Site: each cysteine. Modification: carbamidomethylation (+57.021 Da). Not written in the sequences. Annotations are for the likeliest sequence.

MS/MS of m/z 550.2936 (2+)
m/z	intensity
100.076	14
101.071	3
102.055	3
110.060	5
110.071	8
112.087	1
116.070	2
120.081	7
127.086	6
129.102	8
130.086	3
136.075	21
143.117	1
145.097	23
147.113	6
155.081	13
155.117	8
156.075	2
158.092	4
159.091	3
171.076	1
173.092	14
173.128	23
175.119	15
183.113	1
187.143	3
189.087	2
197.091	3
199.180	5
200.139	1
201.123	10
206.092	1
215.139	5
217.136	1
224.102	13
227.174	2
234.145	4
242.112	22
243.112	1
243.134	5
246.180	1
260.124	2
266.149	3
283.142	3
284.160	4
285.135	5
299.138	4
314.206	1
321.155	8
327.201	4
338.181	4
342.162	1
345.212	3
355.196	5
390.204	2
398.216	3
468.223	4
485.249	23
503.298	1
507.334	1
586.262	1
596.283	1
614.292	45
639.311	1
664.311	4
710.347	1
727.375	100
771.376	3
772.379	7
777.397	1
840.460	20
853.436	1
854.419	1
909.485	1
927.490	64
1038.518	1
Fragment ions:
175.12 → y1 +R
338.18 → y2 +Y
485.25 → y3 +F
614.29 → y4 +E
727.38 → y5 +L
840.46 → y6 +I
927.49 → y7 +S
173.09 → b2 +AT
260.12 → b3 +S
158.09 → y1-NH3
321.16 → y2-NH3
468.22 → y3-NH3
596.28 → y4-H2O
299.14 → y4-NH3^2+
710.35 → y5-NH3
909.49 → y7-H2O
155.08 → b2-H2O
242.11 → b3-H2O
355.20 → b4-H2O
145.10 → a2
171.08 → int TS-H2O
173.13 → int SI-CO
183.11 → int SI-H2O
189.09 → int TS
199.18 → int IL-CO
201.12 → int SI
215.14 → int LE-CO
227.17 → int IL
243.13 → int LE
314.21 → int SIL
390.20 → int LEF
102.06 → imm. E
112.09 → imm. R-NH3
120.08 → imm. F
136.08 → imm. Y
Peptide candidates:
1) ATSILEFYR, 99%
Mods: none | Elemental formula: C51H78N12O15 | Monoisotopic mass: 1098.5710 Da | Error: +1.5 ppm | Intensity explained: 76% | Cleavages seen: 7 of 8 | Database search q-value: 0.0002 | Source protein: Large ribosomal subunit protein uL3m (MRPL3, P09001) | Location: 158-166 | Taxon: Homo sapiens | Observed mass: 1098.573 Da | Order not fixed by the main ion series: A1-T2

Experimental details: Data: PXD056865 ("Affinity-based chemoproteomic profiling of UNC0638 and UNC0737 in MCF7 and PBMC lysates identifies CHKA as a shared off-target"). The sample is from Homo sapiens. Affinity-based chemoproteomics was used to find protein targets of the G9a/GLP inhibitor UNC0638 and its inactive control UNC0737. A biotinylated UNC0638 analogue on streptavidin beads enriched binders from MCF7 or PBMC lysates pre-incubated with DMSO, UNC0638 or UNC0737 as competitors. Experimental condition: strain: peripheral blood mononuclear cells; material: whole cell lysate; extract: affinity pull-down on immobilised UNC0965 (biotinylated UNC0638). Enzyme: trypsin. The measurements were made on Q Exactive. Charge deconvolution was applied to those fragments whose charge was readable.